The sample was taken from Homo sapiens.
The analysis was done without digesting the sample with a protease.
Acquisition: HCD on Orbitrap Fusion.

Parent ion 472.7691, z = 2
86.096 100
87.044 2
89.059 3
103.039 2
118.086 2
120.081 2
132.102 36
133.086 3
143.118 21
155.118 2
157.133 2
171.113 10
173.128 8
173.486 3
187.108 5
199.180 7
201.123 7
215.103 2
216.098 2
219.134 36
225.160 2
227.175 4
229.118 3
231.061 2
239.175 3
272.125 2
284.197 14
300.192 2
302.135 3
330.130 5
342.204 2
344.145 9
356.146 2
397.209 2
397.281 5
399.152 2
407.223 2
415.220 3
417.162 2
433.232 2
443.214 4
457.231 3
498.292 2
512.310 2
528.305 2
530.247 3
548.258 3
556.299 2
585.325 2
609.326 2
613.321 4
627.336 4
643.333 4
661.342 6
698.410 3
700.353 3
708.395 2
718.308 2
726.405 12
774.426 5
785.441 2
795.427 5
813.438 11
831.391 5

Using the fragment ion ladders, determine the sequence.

For precursor m/z 472.7691 and charge 2+: neutral mass 943.524 Da.

y fragments, read from the C-terminus, starting with one water and one proton (19.018):
y1 132.102: +113.084 = L/I
y2 219.134: +87.032 = S
y4 433.232: +214.098 = a gap consistent with D + V
y5 548.258: +115.026 = D
y6 661.342: +113.084 = L/I
y7 774.426: +113.084 = L/I
Last y -> MH+ (whole peptide): 170.10 = a gap consistent with A + V, or G + L/I

b series, read from the N-terminus, starting from a proton (1.007):
b2 171.113: +170.106 = a gap consistent with A + V, or G + L/I
b3 284.197: +113.084 = L/I
b4 397.281: +113.084 = L/I
b5 512.310: +115.029 = D
b6 627.336: +115.026 = D
b7 726.405: +99.069 = V
b8 813.438: +87.033 = S
Remaining mass between the last b ion and MH+ - H2O: 113.08 = L/I

Partial sequence: [170.106 Da]LLDDVSL. Read L as L or I.

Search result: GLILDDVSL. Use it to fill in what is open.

GL accounts for the 170.106 gap (calc. 170.106).
The whole peptide comes to 943.523 Da, against 943.524 measured.

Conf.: confident, 99%
What each peak is: immonium L/I (86.10) | y1 (132.10) | a2 (143.12) | b2 (171.11) | VS internal (187.11) | LI-CO internal (199.18) | y2-H2O (201.12) | DV internal (215.10) | y2 (219.13) | LI internal (227.18) | LD internal (229.12) | DD internal (231.06) | b3 (284.20) | y3-H2O (300.19) | DVS internal (302.14) | DDV internal (330.13) | ILD internal (342.20) | LDD internal (344.15) | b4 (397.28) | y4-H2O (415.22) | DDVS internal (417.16) | y4 (433.23) | LDDV internal (443.21) | ILDD internal (457.23) | b5 (512.31) | y5-H2O (530.25) | y5 (548.26) | b6-H2O (609.33) | b6 (627.34) | y6-H2O (643.33) | y6 (661.34) | a7 (698.41) | b7-H2O (708.40) | b7 (726.41) | y7 (774.43) | a8 (785.44) | b8-H2O (795.43) | b8 (813.44)